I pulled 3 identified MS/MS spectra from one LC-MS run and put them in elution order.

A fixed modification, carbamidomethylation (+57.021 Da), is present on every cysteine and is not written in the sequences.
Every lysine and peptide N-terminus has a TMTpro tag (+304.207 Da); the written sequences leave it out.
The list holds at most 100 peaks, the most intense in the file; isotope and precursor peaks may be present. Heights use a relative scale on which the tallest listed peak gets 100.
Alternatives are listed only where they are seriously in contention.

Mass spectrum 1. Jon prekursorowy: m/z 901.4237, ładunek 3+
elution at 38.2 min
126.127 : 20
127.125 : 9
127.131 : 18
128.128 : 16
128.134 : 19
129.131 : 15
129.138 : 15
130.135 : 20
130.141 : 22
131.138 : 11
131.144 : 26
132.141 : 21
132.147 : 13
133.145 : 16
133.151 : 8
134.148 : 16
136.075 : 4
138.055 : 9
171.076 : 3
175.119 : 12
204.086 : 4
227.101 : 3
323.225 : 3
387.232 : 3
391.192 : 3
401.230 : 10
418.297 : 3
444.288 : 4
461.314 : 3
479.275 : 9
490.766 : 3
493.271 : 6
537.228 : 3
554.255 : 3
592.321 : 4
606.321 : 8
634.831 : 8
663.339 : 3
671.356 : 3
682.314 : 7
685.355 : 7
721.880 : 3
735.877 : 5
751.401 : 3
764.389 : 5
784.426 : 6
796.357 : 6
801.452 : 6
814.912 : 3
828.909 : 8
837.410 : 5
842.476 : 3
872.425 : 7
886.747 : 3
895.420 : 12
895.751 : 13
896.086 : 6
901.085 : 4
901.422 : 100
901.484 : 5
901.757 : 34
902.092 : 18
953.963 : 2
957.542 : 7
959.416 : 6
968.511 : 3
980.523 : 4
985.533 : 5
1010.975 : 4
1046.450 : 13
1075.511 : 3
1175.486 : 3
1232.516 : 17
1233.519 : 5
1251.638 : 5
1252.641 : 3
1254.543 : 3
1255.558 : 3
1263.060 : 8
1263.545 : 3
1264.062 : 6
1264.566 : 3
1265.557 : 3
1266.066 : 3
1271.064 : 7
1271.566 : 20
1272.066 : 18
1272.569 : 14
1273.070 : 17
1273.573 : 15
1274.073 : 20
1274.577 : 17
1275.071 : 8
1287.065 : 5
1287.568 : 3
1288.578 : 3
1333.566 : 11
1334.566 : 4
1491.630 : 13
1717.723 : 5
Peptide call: RPGGEPSPEGTTGQ[+0.9840]SYNQYSQ[+0.9840]R
Certainty: 99%
Modifications: deamidation on Q14 and deamidation on Q21
Monoisotopic mass: 2701.2541 Da
Organism: Homo sapiens
Observed mass: 2701.249 Da
Peak identities: 126.127: tag reporter, 127.125: tag reporter, 127.131: tag reporter, 128.128: tag reporter, 128.134: tag reporter, 129.131: tag reporter, 129.138: tag reporter, 130.135: tag reporter, 130.141: tag reporter, 131.138: tag reporter, 131.144: tag reporter, 132.141: tag reporter, 132.147: tag reporter, 133.145: tag reporter, 133.151: tag reporter, 134.148: tag reporter, 136.075: immonium Y, 175.119: y1, 227.101: int. EP, 391.192: y3, 401.230: b5++, 461.314: b1, 493.271: b7++, 537.228: y4-NH3, 554.255: y4, 606.321: b9++, 634.831: b10++, 682.314: y5, 685.355: b11++, 735.877: b12++, 764.389: b13++, 784.426: b5-NH3, 796.357: y6, 801.452: b5, 828.909: b14++, 872.425: b15++, 895.420: prec-H2O+++, 895.751: prec-H2O+++ M+1, 896.086: prec-H2O+++ M+2, 901.422: prec+++, 901.757: prec+++ M+1, 902.092: prec+++ M+2, 953.963: b16++, 957.542: a7, 959.416: y7, 968.511: b7-NH3, 985.533: b7, 1010.975: b17++, 1046.450: y8, 1175.486: y9, 1232.516: y10, 1233.519: y10 M+1, 1255.558: b21-H2O++, 1333.566: y11, 1334.566: y11 M+1, 1491.630: y13, 1717.723: y15

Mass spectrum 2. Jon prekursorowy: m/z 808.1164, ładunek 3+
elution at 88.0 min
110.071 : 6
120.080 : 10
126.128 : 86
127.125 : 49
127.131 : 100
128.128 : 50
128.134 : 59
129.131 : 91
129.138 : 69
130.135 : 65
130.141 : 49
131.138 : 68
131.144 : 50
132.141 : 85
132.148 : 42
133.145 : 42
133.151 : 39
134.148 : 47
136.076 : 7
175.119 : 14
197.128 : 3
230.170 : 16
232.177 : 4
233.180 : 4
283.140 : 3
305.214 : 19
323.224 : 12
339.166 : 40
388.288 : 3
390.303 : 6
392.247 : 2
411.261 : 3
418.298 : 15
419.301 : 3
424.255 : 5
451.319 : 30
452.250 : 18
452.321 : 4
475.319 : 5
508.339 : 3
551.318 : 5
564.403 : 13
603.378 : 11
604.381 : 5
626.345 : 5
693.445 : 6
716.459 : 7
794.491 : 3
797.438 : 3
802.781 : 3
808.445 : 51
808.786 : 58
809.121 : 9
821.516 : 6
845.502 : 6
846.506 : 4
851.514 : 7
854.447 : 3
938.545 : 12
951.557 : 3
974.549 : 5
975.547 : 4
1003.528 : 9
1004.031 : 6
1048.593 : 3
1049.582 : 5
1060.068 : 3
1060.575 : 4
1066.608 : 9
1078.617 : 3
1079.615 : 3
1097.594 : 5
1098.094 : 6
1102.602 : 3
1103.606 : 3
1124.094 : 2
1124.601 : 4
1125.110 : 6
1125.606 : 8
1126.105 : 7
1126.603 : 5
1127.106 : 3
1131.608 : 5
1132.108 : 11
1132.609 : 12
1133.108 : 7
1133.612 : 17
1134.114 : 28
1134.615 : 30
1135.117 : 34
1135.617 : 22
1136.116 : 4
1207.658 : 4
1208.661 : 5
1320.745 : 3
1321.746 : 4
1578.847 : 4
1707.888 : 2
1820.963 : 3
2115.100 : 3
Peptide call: IGQLEEQLEQEAKE[+14.0157]R
Certainty: 90%
Modifications: methylation on E14
Monoisotopic mass: 2421.3360 Da
Organism: Homo sapiens
Observed mass: 2421.327 Da
Peak identities: 126.128: tag reporter, 127.125: tag reporter, 127.131: tag reporter, 128.128: tag reporter, 128.134: tag reporter, 129.131: tag reporter, 129.138: tag reporter, 130.135: tag reporter, 130.141: tag reporter, 131.138: tag reporter, 131.144: tag reporter, 132.141: tag reporter, 132.148: tag reporter, 133.145: tag reporter, 133.151: tag reporter, 134.148: tag reporter, 175.119: y1, 305.214: tag ion, 390.303: a1, 411.261: y4++, 418.298: b1, 419.301: b1 M+1, 475.319: b2, 603.378: b3, 604.381: b3 M+1, 716.459: b4, 821.516: y4, 845.502: b5, 846.506: b5 M+1, 974.549: b6, 975.547: b6 M+1, 1078.617: y6, 1079.615: y6 M+1, 1102.602: b7, 1103.606: b7 M+1, 1207.658: y7, 1208.661: y7 M+1, 1320.745: y8, 1321.746: y8 M+1

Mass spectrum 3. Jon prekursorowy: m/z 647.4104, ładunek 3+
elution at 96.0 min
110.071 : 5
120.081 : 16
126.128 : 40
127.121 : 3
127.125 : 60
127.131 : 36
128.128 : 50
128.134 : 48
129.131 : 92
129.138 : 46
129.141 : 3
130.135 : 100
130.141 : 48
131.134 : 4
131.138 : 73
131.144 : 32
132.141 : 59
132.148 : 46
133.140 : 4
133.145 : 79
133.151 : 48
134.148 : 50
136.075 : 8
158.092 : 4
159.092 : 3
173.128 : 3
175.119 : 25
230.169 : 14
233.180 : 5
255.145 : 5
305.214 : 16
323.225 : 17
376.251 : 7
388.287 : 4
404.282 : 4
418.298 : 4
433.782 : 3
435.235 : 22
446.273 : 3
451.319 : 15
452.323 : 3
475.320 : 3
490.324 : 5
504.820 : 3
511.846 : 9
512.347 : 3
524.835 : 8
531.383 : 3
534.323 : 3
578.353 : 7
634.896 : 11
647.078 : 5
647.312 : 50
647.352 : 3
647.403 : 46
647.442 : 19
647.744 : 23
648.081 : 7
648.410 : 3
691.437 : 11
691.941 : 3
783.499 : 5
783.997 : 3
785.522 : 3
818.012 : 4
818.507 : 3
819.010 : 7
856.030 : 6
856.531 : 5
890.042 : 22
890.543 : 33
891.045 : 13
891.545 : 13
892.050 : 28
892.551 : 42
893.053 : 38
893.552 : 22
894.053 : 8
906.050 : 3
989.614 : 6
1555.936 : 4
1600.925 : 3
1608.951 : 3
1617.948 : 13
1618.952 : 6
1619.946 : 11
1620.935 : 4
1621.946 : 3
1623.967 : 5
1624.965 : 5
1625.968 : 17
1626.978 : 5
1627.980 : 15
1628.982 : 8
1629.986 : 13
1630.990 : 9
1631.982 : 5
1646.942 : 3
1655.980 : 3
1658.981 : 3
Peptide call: AE[+14.0157]KGFLLLASLR
Certainty: 90%
Modifications: methylation on E2
Monoisotopic mass: 1939.2116 Da
Organism: Homo sapiens
Observed mass: 1939.209 Da
Peak identities: 120.081: immonium F, 126.128: tag reporter, 127.121: tag reporter, 127.125: tag reporter, 127.131: tag reporter, 128.128: tag reporter, 128.134: tag reporter, 129.131: tag reporter, 129.138: tag reporter, 129.141: tag reporter, 130.135: tag reporter, 130.141: tag reporter, 131.134: tag reporter, 131.138: tag reporter, 131.144: tag reporter, 132.141: tag reporter, 132.148: tag reporter, 133.140: tag reporter, 133.145: tag reporter, 133.151: tag reporter, 134.148: tag reporter, 158.092: y1-NH3, 175.119: y1, 305.214: tag ion, 376.251: b1, 446.273: y4, 504.820: b4++, 578.353: b5++, 634.896: b6++, 691.437: b7++, 691.941: b7++ M+1, 783.499: b9++, 783.997: b9++ M+1, 785.522: y7, 818.012: b10-H2O++, 818.507: b10-H2O++ M+1, 989.614: y9

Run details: The material is from Homo sapiens. The proteins underwent trypsin digestion. Spectra were acquired by HCD fragmentation; the instrument was Orbitrap Exploris 480.